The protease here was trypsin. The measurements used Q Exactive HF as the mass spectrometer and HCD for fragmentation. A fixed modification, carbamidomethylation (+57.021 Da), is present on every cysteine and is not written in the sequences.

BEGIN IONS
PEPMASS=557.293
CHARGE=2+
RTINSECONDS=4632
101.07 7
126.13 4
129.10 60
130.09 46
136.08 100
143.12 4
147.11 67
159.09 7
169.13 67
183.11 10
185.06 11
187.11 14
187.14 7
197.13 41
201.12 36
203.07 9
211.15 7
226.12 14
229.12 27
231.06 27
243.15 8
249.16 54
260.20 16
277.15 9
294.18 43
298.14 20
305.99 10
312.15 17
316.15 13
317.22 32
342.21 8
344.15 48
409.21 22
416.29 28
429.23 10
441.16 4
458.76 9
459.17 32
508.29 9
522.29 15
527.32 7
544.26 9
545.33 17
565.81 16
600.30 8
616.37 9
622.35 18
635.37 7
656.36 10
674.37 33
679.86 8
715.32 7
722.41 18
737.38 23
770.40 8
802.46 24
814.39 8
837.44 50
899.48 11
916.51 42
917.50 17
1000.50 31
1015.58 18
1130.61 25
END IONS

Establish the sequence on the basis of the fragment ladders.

With a charge of 2+, the precursor at m/z 557.293 amounts to 1112.571 Da as a neutral molecule.

y ions: C-terminus first, starting mass water plus a proton (19.018):
y1 147.11: +128.09 = K
y2 294.18: +147.07 = F
y3 409.21: +115.03 = D
y4 522.29: +113.08 = L/I
y5 635.37: +113.08 = L/I
y6 722.41: +87.04 = S
y7 837.44: +115.03 = D
y8 1000.50: +163.06 = Y
Gap between the last y ion and the whole peptide (MH+): 113.08 = L/I

The peptide assignment is IYDSLLDFK, for which the calculated mass is 1112.575 Da. The ladders do not distinguish L from I.

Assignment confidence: almost certain
Ion assignments: 129.10 [y1-H2O], 130.09 [y1-NH3], 136.08 [imm(Y)], 147.11 [y1], 249.16 [a2], 277.15 [b2], 294.18 [y2], 298.14 [int(DSL-H2O)], 316.15 [int(DSL)], 342.21 [int(LLD)], 409.21 [y3], 429.23 [int(DSLL)], 522.29 [y4], 635.37 [y5], 722.41 [y6], 837.44 [y7], 1000.50 [y8]